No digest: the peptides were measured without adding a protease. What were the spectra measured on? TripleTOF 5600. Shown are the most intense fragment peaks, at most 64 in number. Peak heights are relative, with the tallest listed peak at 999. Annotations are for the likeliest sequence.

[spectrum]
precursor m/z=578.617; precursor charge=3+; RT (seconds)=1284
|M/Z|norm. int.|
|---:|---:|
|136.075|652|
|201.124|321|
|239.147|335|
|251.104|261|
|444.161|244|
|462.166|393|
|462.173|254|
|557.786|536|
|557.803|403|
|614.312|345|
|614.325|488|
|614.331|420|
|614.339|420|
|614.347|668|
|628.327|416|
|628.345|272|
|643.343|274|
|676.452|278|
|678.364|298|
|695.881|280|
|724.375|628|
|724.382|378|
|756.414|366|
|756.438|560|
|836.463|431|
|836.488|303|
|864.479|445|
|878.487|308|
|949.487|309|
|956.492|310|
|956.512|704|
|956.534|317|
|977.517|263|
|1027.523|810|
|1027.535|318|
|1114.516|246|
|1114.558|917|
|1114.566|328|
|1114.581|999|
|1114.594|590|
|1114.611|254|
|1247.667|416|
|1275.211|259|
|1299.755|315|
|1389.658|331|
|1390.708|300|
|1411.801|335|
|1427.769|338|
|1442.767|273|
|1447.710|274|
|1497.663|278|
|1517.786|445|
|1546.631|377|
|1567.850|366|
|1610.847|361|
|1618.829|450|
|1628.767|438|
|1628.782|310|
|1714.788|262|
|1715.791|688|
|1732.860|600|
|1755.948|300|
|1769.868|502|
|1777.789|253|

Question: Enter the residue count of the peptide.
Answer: 16 residues.

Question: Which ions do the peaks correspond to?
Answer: 251.10 -> y2, 643.34 -> y5, 756.41 -> y6, 956.49 -> y8, 1027.54 -> y9, 1114.57 -> y10, 557.79 -> y10++, 614.33 -> y11++, 1390.71 -> y12, 695.88 -> y12++, 1447.71 -> y13, 724.38 -> y13++, 1618.83 -> y15, 136.08 -> Imm-Y

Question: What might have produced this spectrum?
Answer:
* DGNGYISAAELRHVMT (confidence 99%)

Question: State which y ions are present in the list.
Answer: y2, y5, y6, y8, y9, y10, y11, y12, y13 and y15.

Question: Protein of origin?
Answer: Calmodulin-1 (CALM1, P0DP23), residues 96 to 111.

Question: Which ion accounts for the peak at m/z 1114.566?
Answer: You are looking at y10 at m/z 1114.566, which corresponds to the last 10 residues (SAAELRHVMT), charge 1+.